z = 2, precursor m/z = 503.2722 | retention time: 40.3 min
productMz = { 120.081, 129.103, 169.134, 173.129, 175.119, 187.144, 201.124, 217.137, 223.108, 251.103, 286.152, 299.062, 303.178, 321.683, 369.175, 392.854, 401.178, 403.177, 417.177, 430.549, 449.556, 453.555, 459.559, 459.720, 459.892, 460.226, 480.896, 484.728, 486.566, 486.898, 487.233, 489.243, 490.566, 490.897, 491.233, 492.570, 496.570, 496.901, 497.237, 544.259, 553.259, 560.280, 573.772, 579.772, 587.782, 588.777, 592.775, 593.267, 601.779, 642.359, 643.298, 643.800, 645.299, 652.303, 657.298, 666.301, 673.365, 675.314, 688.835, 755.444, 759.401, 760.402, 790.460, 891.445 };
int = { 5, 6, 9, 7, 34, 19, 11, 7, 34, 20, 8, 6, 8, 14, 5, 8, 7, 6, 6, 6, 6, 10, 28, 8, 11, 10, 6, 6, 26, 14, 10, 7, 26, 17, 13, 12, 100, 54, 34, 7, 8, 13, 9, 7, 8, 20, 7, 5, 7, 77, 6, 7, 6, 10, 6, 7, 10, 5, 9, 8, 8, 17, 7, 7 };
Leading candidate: SYIPLEQR [0.90]
Elemental formula: C45H72N12O14
Monoisotopic mass: 1004.5291 Da
Intensity explained: 22%
Bond coverage: 4 of 7
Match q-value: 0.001
Order not shown by the fragments: S1-Y2, P4-E6
Annotation:
y1 175.119
a2 223.108
b2 251.103
y2-NH3 286.152
y2 303.178
y5^2 321.683
y5 642.359
y6 755.444

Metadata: Species: Moorella thermoacetica ATCC 39073. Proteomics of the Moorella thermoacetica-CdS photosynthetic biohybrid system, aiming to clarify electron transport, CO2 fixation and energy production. The sample: strain: ATCC 39073. Proteolysis: trypsin. The mass spectrometer used was Orbitrap Fusion Lumos, with HCD as the fragmentation method.